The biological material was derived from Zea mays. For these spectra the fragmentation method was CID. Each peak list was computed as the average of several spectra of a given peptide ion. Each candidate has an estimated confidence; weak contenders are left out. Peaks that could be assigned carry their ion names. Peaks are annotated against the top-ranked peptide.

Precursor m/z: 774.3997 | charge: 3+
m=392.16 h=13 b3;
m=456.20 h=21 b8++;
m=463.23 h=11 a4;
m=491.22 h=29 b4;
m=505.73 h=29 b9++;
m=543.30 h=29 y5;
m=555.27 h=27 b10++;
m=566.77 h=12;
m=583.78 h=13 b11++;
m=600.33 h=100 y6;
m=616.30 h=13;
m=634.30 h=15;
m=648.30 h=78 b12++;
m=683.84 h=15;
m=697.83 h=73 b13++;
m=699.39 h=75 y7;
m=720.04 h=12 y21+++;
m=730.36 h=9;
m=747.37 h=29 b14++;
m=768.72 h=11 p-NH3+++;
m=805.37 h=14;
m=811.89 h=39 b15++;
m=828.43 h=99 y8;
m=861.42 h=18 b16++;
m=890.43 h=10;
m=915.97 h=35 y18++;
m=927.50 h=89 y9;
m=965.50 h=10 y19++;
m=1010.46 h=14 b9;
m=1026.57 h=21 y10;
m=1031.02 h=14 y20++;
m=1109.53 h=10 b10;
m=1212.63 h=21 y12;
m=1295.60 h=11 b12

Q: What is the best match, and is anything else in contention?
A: YPMVPGHEVVGEVVEVGPEVAK, 0.99